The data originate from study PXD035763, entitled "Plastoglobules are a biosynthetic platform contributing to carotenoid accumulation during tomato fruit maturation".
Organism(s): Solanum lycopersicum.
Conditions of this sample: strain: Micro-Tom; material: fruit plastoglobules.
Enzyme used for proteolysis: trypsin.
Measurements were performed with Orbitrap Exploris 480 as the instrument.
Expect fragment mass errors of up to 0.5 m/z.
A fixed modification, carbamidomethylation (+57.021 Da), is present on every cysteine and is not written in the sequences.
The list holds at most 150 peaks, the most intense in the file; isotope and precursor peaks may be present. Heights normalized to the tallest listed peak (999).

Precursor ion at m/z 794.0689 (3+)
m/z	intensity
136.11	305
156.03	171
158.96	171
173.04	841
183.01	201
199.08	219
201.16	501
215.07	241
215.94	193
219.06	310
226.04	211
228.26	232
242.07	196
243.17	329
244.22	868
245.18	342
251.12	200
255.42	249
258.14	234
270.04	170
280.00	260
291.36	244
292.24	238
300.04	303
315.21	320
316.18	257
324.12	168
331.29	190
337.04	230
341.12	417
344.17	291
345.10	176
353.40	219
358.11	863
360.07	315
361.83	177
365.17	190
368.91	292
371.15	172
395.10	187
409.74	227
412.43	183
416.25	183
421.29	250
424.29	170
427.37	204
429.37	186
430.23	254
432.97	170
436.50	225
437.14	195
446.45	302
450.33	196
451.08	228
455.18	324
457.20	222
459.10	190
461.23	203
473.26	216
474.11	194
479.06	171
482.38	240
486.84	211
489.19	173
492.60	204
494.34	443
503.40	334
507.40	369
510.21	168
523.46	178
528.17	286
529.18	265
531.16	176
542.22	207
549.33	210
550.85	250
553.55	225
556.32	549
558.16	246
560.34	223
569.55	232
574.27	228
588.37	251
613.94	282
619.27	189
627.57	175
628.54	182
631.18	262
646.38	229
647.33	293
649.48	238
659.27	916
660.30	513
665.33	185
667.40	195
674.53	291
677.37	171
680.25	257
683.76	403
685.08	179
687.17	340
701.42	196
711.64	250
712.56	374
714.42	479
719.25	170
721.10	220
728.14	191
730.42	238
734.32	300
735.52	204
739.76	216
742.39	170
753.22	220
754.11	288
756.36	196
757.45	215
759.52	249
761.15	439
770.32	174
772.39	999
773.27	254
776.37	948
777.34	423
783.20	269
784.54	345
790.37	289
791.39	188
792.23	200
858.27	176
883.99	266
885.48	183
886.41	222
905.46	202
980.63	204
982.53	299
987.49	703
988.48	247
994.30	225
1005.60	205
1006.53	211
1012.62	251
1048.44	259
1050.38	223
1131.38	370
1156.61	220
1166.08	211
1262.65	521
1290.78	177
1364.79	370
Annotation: 136.11 (immonium Y) | 173.04 (a(2)) | 201.16 (b(2)) | 244.22 (y(2)) | 300.04 (b(3)) | 358.11 (y(3)) | 429.37 (y(4)) | 556.32 (b(5)) | 558.16 (y(5)) | 659.27 (y(6)) | 660.30 (y(6)+i) | 719.25 (b(6)) | 772.39 (y(7)) | 773.27 (y(7)+i) | 776.37 (b(7)) | 777.34 (b(7)+i) | 885.48 (y(8)) | 886.41 (b(8)-18) | 987.49 (b(9)-18) | 988.48 (b(9)-18+i) | 1005.60 (b(9)) | 1131.38 (y(10)) | 1262.65 (y(11)) | 1364.79 (b(12))
Call: TVVQQYGQTIMDMLLTEANPK [99%]
Modifications: none | Calculated mass: 2379.1814 Da | Precursor error: +1.4 ppm | Bond coverage: 16 of 20 | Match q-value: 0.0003 | Source protein: Aspartic proteinase (A0A3Q7F5Y3) | Residues: 352-372 | Neutral mass: 2379.185 Da | Stretches of unproven order: T1-V2, Q8-T9, P20-K21